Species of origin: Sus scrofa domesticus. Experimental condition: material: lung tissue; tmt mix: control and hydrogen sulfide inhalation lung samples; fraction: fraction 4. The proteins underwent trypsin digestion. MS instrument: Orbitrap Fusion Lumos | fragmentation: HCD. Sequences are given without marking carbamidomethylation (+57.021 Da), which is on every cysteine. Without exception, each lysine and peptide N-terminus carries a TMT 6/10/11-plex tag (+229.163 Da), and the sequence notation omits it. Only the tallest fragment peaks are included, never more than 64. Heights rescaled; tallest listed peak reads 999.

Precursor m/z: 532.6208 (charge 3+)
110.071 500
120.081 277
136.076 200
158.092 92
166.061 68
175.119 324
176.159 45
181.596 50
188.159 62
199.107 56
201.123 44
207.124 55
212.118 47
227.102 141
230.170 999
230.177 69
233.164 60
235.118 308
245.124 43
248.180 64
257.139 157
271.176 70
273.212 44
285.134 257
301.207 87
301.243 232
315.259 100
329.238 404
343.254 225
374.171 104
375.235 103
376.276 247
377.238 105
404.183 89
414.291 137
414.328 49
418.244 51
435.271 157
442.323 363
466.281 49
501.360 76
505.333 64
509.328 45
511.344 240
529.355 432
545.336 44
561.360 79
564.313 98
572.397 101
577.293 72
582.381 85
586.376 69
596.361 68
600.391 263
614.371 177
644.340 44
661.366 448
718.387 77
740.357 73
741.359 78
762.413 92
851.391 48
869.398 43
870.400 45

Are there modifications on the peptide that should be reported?
Nope.

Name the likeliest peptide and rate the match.
LPSSIEYSDISR
Assignment confidence: 99%

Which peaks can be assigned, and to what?
136.076,Y immonium
158.092,y1-NH3
175.119,y1
230.170,intact tag
245.124,y2-NH3
315.259,a1
343.254,b1
375.235,y3
509.328,b3-H2O
577.293,y5
586.376,a4
596.361,b4-H2O
614.371,b4
740.357,y6
851.391,y7-H2O
869.398,y7
870.400,y7+i
Likely interfering peptide: VLSAPPHFHFGQTNHTPEFLR, 5+, precursor 533.08. Ions: y3 435.271, b2 442.323, b3 529.355, y4 564.313, b4 600.391, y5 661.366, y6 762.413